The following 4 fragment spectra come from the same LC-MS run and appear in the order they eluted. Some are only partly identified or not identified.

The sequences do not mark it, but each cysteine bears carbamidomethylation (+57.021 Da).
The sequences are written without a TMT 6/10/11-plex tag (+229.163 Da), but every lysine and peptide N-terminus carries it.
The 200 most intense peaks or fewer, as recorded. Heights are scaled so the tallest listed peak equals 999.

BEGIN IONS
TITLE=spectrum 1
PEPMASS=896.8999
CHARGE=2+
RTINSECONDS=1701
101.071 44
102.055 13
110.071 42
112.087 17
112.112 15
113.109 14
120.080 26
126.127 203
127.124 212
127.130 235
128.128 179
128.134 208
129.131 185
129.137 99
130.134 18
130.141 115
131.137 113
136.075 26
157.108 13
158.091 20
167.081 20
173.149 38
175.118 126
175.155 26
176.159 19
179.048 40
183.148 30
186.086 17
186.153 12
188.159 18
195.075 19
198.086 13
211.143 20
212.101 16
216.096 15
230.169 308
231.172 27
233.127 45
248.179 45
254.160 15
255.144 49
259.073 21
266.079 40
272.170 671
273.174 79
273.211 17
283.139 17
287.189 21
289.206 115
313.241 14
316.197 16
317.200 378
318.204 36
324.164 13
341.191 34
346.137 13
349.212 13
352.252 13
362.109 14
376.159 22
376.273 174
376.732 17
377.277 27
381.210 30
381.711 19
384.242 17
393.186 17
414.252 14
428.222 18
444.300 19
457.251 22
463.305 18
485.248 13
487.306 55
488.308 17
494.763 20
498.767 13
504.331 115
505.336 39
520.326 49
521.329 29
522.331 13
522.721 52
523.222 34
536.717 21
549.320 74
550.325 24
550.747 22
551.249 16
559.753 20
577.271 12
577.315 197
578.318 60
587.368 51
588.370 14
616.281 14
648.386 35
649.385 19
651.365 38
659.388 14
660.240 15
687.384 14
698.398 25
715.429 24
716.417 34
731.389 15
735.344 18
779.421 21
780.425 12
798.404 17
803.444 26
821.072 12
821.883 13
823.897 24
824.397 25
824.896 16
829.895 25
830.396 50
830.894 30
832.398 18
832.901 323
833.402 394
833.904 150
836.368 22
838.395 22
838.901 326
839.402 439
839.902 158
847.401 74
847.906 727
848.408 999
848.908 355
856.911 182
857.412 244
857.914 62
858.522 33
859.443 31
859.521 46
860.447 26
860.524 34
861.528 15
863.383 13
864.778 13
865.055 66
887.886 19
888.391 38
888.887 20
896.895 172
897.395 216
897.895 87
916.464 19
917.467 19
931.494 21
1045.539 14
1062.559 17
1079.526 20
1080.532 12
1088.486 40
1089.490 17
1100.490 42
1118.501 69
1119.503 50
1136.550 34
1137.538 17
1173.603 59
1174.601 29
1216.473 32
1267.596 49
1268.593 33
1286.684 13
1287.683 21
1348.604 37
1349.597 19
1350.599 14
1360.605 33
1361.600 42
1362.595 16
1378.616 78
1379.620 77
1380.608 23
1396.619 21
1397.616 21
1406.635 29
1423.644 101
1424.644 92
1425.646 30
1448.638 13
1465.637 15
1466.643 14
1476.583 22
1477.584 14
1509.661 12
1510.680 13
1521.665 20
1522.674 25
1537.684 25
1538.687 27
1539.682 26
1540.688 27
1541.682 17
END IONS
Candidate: SPYPGQGYGMSS[Phospho]PR
Confidence in the match: 0.98
Calculated monoisotopic mass: 1791.7854 Da; Explained intensity: 57%; Bond coverage: 11 of 13; Measured neutral mass: 1791.785 Da
Ions assigned: 848.408 [precursor-H3PO4++ isotope] | 847.906 [precursor-H3PO4++] | 272.170 [y2] | 317.200 [b1] | 848.908 [precursor-H3PO4++ 2nd isotope] | 230.169 [intact tag] | 127.130 [tag reporter] | 897.395 [precursor++ isotope] | 127.124 [tag reporter] | 128.134 [tag reporter] | 126.127 [tag reporter] | 577.315 [b3] | 129.131 [tag reporter] | 128.128 [tag reporter] | 896.895 [precursor++] | 175.118 [y1] | 289.206 [a1] | 130.141 [tag reporter] | 131.137 [tag reporter] | 1423.644 [b12-H3PO4] | 129.137 [tag reporter] | 1424.644 [b12-H3PO4 isotope] | 897.895 [precursor++ 2nd isotope] | 273.174 [y2 isotope] | 1378.616 [y13-H3PO4] | 1379.620 [y13-H3PO4 isotope] | 549.320 [a3] | 1118.501 [y11-H3PO4] | 578.318 [b3 isotope] | 1119.503 [y11-H3PO4 isotope] | 255.144 [y2-NH3] | 1267.596 [b10] | 101.071 [imm Q] | 888.391 [precursor-H2O++ isotope] | 318.204 [b1 isotope] | 341.191 [y3-H3PO4] | 1136.550 [b9] | 1268.593 [b10 isotope] | 1216.473 [y11] | 859.443 [b6] | 1425.646 [b12-H3PO4 2nd isotope] | 231.172 [intact tag isotope] | 860.447 [b6 isotope] | 136.075 [imm Y] | 550.325 [a3 isotope] | 836.368 [y8-H3PO4] | 1476.583 [y13] | 888.887 [precursor-H2O++ 2nd isotope] | 559.753 [y11-H3PO4++] | 1079.526 [b8] | 158.091 [y1-NH3] | 916.464 [b7] | 887.886 [precursor-H2O++] | 917.467 [b7 isotope] | 130.134 [tag reporter] | 428.222 [y4-H3PO4] | 283.139 [int(PGQ)] | 112.087 [imm R-NH3] | 254.160 [y2-H2O] | 731.389 [b5] | 414.252 [b2] | 1477.584 [y13 isotope] | 616.281 [y6-H3PO4] | 157.108 [y1-H2O] | 1080.532 [b8 isotope]

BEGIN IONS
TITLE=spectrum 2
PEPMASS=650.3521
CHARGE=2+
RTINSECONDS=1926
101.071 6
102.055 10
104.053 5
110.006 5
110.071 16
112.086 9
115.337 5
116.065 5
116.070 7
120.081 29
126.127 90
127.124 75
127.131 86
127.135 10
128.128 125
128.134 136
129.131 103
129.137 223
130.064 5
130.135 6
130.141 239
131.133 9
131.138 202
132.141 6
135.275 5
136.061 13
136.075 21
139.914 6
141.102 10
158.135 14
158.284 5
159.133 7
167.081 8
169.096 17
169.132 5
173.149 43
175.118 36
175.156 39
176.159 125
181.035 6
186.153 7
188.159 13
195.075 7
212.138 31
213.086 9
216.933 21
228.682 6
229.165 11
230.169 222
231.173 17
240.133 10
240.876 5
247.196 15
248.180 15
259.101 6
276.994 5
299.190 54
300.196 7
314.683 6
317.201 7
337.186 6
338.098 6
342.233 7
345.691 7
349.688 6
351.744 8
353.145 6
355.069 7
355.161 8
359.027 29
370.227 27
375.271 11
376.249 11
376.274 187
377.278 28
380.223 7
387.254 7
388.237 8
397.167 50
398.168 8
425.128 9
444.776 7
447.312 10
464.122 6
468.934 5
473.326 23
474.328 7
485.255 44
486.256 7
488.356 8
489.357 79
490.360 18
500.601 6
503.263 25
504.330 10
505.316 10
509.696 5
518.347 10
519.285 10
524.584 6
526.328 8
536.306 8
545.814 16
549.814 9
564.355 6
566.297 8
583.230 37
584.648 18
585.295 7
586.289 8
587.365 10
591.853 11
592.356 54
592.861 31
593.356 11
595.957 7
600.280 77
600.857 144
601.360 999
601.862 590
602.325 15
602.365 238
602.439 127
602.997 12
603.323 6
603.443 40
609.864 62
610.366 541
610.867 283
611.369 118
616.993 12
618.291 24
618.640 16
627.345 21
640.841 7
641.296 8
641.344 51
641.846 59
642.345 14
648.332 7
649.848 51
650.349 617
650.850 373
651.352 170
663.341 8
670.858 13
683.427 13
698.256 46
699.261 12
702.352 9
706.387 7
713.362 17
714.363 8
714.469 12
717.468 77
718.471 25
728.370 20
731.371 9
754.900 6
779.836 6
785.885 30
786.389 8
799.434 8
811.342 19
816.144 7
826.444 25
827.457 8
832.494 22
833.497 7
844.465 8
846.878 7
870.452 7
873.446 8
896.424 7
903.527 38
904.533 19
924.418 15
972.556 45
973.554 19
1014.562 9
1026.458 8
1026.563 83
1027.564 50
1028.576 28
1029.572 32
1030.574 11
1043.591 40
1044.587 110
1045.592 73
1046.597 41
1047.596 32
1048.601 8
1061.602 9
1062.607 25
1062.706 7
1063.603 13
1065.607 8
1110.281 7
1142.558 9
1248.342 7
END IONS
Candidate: S[Phospho]ADDIIK
Confidence in the match: 0.99
Calculated monoisotopic mass: 1298.6889 Da; Explained intensity: 63%; Bond coverage: 6 of 6; Measured neutral mass: 1298.690 Da
Ions assigned: 601.360 [precursor-H3PO4++] | 650.349 [precursor++] | 601.862 [precursor-H3PO4++ isotope] | 650.850 [precursor++ isotope] | 130.141 [tag reporter] | 602.365 [precursor-H3PO4++ 2nd isotope] | 129.137 [tag reporter] | 230.169 [intact tag] | 131.138 [tag reporter] | 376.274 [y1] | 651.352 [precursor++ 2nd isotope] | 128.134 [tag reporter] | 602.439 [y3] | 128.128 [tag reporter] | 129.131 [tag reporter] | 126.127 [tag reporter] | 127.131 [tag reporter] | 489.357 [y2] | 717.468 [y4] | 600.280 [b4-H3PO4] | 127.124 [tag reporter] | 641.846 [precursor-H2O++ isotope] | 641.344 [precursor-H2O++] | 397.167 [b1] | 698.256 [b4] | 485.255 [b3-H3PO4] | 603.443 [y3 isotope] | 903.527 [y6] | 583.230 [b3] | 377.278 [y1 isotope] | 370.227 [b2-H3PO4] | 718.471 [y4 isotope] | 826.444 [b6-H3PO4] | 832.494 [y5] | 904.533 [y6 isotope] | 811.342 [b5] | 490.360 [y2 isotope] | 231.173 [intact tag isotope] | 713.362 [b5-H3PO4] | 924.418 [b6] | 642.345 [precursor-H2O++ 2nd isotope] | 699.261 [b4 isotope] | 127.135 [tag reporter] | 131.133 [tag reporter] | 398.168 [b1 isotope] | 714.363 [b5-H3PO4 isotope] | 486.256 [b3-H3PO4 isotope] | 896.424 [a6] | 833.497 [y5 isotope] | 132.141 [tag reporter isotope] | 130.135 [tag reporter]

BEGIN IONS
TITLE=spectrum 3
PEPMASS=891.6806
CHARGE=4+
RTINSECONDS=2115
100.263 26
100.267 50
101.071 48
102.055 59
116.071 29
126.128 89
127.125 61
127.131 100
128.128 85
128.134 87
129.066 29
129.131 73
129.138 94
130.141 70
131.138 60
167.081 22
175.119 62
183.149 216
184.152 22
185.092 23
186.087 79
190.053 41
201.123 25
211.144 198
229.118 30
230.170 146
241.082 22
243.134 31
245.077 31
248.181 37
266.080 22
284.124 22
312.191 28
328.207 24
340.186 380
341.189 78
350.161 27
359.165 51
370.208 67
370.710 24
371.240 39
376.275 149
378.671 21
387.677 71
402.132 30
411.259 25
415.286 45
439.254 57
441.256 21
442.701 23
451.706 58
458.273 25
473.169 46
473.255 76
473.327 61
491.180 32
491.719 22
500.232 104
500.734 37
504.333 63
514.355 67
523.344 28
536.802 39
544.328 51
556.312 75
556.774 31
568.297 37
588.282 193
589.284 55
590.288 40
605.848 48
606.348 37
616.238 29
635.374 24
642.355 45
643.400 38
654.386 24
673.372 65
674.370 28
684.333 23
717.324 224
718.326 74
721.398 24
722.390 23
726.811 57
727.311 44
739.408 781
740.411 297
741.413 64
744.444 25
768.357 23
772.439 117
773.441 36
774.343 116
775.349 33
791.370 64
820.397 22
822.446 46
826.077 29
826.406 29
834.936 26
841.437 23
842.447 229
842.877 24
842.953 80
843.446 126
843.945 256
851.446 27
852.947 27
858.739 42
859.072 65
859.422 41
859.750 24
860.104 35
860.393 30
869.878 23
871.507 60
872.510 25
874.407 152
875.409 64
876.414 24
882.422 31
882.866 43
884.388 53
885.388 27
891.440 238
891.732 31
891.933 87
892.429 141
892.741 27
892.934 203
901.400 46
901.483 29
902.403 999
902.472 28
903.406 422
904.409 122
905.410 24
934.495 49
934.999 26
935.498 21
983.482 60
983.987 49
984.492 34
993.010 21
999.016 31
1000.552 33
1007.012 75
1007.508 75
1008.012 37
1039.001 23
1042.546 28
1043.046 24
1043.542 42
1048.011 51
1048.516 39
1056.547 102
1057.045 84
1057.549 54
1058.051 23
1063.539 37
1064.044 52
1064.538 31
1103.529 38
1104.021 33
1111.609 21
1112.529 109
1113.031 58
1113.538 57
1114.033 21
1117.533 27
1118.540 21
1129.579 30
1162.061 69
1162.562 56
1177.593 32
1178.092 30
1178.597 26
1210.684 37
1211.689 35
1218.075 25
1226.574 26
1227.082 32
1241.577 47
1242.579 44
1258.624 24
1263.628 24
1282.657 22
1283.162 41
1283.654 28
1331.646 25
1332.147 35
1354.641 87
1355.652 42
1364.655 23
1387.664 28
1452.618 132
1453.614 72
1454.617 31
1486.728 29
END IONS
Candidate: GGEDEGQPLEVEEGKVPSSTCT[Phospho]PPSSPVR
Confidence in the match: 0.85
Not ruled out: GGEDEGQPLEVEEGKVPSS[Phospho]TCTPPSSPVR 0.05
Too few site-determining ions to place the modification firmly.
Calculated monoisotopic mass: 3562.6904 Da; Explained intensity: 67%; Bond coverage: 16 of 28; Measured neutral mass: 3562.693 Da
Ions assigned, taking the likeliest candidate: 902.403 [b7] | 739.408 [y7] | 903.406 [b7 isotope] | 340.186 [int(PLE)] | 740.411 [y7 isotope] | 717.324 [b5] | 183.149 [int(PL-CO)] | 211.144 [int(PL)] | 588.282 [b4] | 874.407 [a7] | 230.170 [intact tag] | 1452.618 [y13] | 904.409 [b7 2nd isotope] | 774.343 [b6] | 1112.529 [b9] | 1056.547 [b16++] | 127.131 [tag reporter] | 129.138 [tag reporter] | 126.128 [tag reporter] | 1354.641 [y13-H3PO4] | 128.134 [tag reporter] | 128.128 [tag reporter] | 1057.045 [b16++ isotope] | 186.087 [int(GQ)] | 341.189 [int(PLE) isotope] | 473.255 [b3] | 1007.012 [b15++] | 1007.508 [b15++ isotope] | 718.326 [b5 isotope] | 129.131 [tag reporter] | 1453.614 [y13 isotope] | 130.141 [tag reporter] | 1162.061 [y19++] | 370.208 [y7++] | 514.355 [int(GKV)] | 673.372 [int(EEGK)] | 875.409 [a7 isotope] | 741.413 [y7 2nd isotope] | 175.119 [y1] | 127.125 [tag reporter] | 983.482 [y16++] | 131.138 [tag reporter] | 102.055 [imm E] | 451.706 [y8-H2O++] | 439.254 [int(PLEV)] | 1113.538 [b9 isotope] | 726.811 [y13++] | 1162.562 [y19++ isotope] | 589.284 [b4 isotope] | 1057.549 [b16++ 2nd isotope] | 884.388 [b7-H2O] | 1064.044 [y18-H3PO4++ isotope] | 1048.011 [y17++] | 544.328 [int(EGK)] | 934.495 [y16-H3PO4++] | 983.987 [y16++ isotope] | 101.071 [imm Q] | 1241.577 [b10] | 822.446 [y8-H3PO4] | 642.355 [y6] | 415.286 [int(GK)] | 1242.579 [b10 isotope] | 727.311 [y13++ isotope] | 1355.652 [y13-H3PO4 isotope] | 1283.162 [y22-H3PO4++ isotope] | 590.288 [b4 2nd isotope] | 1048.516 [y17++ isotope] | 371.240 [y3] | 1103.529 [y18-H2O++] | 643.400 [int(EGKV)] | 1063.539 [y18-H3PO4++] | 568.297 [int(PLEVE)] | 1008.012 [b15++ 2nd isotope] | 1332.147 [y22++ isotope] | 984.492 [y16++ 2nd isotope] | 775.349 [b6 isotope] | 1104.021 [y18-H2O++ isotope] | 1227.082 [y20++ isotope] | 1177.593 [y20-H3PO4++] | 999.016 [y17-H3PO4++] | 1064.538 [y18-H3PO4++ 2nd isotope] | 245.077 [int(ED)] | 1454.617 [y13 2nd isotope] | 243.134 [int(LE)] | 1178.092 [y20-H3PO4++ isotope] | 229.118 [int(EV)] | 674.370 [int(EEGK) isotope] | 1283.654 [y22-H3PO4++ 2nd isotope] | 885.388 [b7-H2O isotope] | 934.999 [y16-H3PO4++ isotope] | 1226.574 [y20++] | 1178.597 [y20-H3PO4++ 2nd isotope] | 1218.075 [y20-NH3++] | 1331.646 [y22++] | 201.123 [int(EV-CO)] | 458.273 [y4] | 876.414 [a7 2nd isotope] | 905.410 [b7 3rd isotope] | 721.398 [y7-H2O] | 370.710 [y7++ isotope] | 1039.001 [y17-H2O++] | 1058.051 [b16++ 3rd isotope] | 185.092 [int(PS)] | 1282.657 [y22-H3PO4++] | 167.081 [int(PS-H2O)] | 184.152 [int(PL-CO) isotope] | 935.498 [y16-H3PO4++ 2nd isotope]

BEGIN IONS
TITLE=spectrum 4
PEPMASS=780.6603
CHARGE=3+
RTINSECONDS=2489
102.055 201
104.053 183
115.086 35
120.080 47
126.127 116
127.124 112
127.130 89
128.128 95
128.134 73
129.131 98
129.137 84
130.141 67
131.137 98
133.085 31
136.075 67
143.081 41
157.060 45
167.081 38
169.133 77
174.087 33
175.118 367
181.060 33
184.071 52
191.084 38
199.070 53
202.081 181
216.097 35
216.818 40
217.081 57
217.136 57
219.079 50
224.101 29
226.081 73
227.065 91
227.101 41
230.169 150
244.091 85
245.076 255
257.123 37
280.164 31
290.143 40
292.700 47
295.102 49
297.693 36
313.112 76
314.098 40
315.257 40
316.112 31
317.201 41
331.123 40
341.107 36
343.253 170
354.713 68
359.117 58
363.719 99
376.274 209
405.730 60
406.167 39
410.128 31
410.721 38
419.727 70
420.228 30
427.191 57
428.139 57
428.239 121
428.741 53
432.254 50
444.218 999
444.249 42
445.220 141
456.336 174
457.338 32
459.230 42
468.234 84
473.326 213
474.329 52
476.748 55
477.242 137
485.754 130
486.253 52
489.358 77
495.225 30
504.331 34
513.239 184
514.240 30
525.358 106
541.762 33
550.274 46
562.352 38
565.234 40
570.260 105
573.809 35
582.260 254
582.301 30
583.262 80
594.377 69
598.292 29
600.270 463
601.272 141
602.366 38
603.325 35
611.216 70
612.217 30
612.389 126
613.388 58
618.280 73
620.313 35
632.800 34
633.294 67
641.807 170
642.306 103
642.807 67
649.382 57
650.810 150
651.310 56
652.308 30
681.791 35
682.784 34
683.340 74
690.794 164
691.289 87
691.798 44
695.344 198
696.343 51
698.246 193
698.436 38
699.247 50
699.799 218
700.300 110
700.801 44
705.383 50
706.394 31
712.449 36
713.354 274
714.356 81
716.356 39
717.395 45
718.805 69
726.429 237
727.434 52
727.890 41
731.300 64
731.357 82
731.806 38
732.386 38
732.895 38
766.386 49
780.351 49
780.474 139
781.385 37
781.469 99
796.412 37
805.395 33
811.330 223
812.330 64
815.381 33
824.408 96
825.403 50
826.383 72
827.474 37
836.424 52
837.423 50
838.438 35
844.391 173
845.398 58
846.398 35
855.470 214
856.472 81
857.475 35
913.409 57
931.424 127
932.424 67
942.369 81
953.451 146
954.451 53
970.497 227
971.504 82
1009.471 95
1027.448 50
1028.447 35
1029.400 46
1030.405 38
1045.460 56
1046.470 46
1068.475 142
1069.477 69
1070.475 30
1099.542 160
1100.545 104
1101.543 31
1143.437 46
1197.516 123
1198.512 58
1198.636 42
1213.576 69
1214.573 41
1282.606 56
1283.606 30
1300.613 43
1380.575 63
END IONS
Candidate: LLS[Phospho]SNEDENSMLSS[Phospho]PGDR
Confidence in the match: 0.70
Not ruled out: LLSS[Phospho]NEDENSMLSS[Phospho]PGDR 0.25
Too few site-determining ions to place the modification firmly.
Measured neutral mass: 2338.959 Da
Ions assigned, taking the likeliest candidate: 444.218 [y4] | 600.270 [y6-H3PO4] | 175.118 [y1] | 713.354 [y7-H3PO4] | 245.076 [int(ED)] | 726.429 [b5-H3PO4] | 970.497 [b7-H3PO4] | 811.330 [y7] | 855.470 [b6-H3PO4] | 102.055 [imm E] | 698.246 [y6] | 513.239 [y5-H3PO4] | 104.053 [imm M] | 202.081 [int(SN)] | 456.336 [b2] | 844.391 [y8-H3PO4] | 343.253 [b1] | 1099.542 [b8-H3PO4] | 230.169 [intact tag] | 953.451 [b6] | 1068.475 [b7] | 601.272 [y6-H3PO4 isotope] | 445.220 [y4 isotope] | 931.424 [y9-H3PO4] | 612.389 [b4-H3PO4] | 1197.516 [b8] | 126.127 [tag reporter] | 127.124 [tag reporter] | 525.358 [b3-H3PO4] | 1100.545 [b8-H3PO4 isotope] | 129.131 [tag reporter] | 131.137 [tag reporter] | 824.408 [b5] | 128.128 [tag reporter] | 227.065 [int(ED-H2O)] | 127.130 [tag reporter] | 244.091 [int(NE)] | 129.137 [tag reporter] | 971.504 [b7-H3PO4 isotope] | 942.369 [y8] | 714.356 [y7-H3PO4 isotope] | 856.472 [b6-H3PO4 isotope] | 313.112 [int(SNE-H2O)] | 226.081 [int(NE-H2O)] | 128.134 [tag reporter] | 611.216 [y5] | 1069.477 [b7 isotope] | 1213.576 [b9-H3PO4] | 932.424 [y9-H3PO4 isotope] | 130.141 [tag reporter] | 812.330 [y7 isotope] | 1380.575 [b10-H2O] | 845.398 [y8-H3PO4 isotope] | 359.117 [int(NED)] | 1198.512 [b8 isotope] | 613.388 [b4-H3PO4 isotope] | 217.081 [int(ED-CO)] | 427.191 [y4-NH3] | 1045.460 [y10-H3PO4] | 954.451 [b6 isotope] | 727.434 [b5-H3PO4 isotope] | 184.071 [int(SN-H2O)] | 699.247 [y6 isotope] | 219.079 [int(SM)] | 1029.400 [y9] | 1046.470 [y10-H3PO4 isotope] | 1143.437 [y10] | 1300.613 [b10-H3PO4] | 1214.573 [b9-H3PO4 isotope] | 290.143 [y2] | 315.257 [a1] | 331.123 [int(SNE)] | 406.167 [y7++] | 1030.405 [y9 isotope] | 191.084 [int(SM-CO)] | 796.412 [a5] | 257.123 [y5-H3PO4++] | 341.107 [int(NED-H2O)] | 857.475 [b6-H3PO4 2nd isotope] | 216.097 [int(NE-CO)] | 846.398 [y8-H3PO4 2nd isotope] | 174.087 [y3++] | 457.338 [b2 isotope] | 1101.543 [b8-H3PO4 2nd isotope] | 514.240 [y5-H3PO4 isotope] | 612.217 [y5 isotope] | 1070.475 [b7 2nd isotope]

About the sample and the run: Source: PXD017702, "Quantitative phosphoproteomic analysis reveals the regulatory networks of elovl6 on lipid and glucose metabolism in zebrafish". In terms of species, the sample is from Danio rerio. Proteolytic enzyme: trypsin. Fragmentation: HCD; instrument: Q Exactive Plus.